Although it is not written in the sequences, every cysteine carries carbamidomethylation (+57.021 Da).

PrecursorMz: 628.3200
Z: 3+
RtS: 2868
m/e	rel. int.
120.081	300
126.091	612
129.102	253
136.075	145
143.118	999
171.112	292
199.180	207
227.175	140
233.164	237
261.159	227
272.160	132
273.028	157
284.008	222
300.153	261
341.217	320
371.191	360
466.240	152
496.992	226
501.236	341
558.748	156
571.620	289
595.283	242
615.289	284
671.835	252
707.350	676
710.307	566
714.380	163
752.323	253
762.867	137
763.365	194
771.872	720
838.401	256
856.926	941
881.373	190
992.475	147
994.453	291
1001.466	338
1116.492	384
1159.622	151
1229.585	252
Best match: AVK[+42.0106]EALLDYKDEFSGR
Assignment confidence: 0.90
Close rivals: [+42.0106]-AVKEALLDYKDEFSGR (0.10)
The peaks do not settle the modification site.
Chemical formula: C84H131N21O28
Theoretical neutral mass: 1881.9472 Da
Bonds covered: 11 of 15
Protein match: Cytochrome P450 2E1 (CYP2E1, P05181)
Taxon: Homo sapiens
Order not shown by the fragments: A1-V2, F13-R16
Peak annotations for the first candidate: 120.081 imm. F, 126.091 imm. K(ac)-17, 136.075 imm. Y, 143.118 a2, 171.112 b2, 199.180 int(LL-28), 227.175 int(LL), 272.160 int(K[+42.0106]E-28), 300.153 int(K[+42.0106]E), 341.217 b3, 371.191 int(K[+42.0106]EA), 466.240 y4, 501.236 y8(2+), 558.748 y9(2+), 571.620 y14(3+), 595.283 y5, 615.289 y10(2+), 671.835 y11(2+), 707.350 y12(2+), 710.307 y6, 762.867 y13-18(2+), 763.365 y13-17(2+), 771.872 y13(2+), 838.401 y7, 856.926 y14(2+), 1001.466 y8, 1116.492 y9, 1229.585 y10

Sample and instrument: The sample derives from Homo sapiens. Cleaved with trypsin. Fragmentation method: HCD.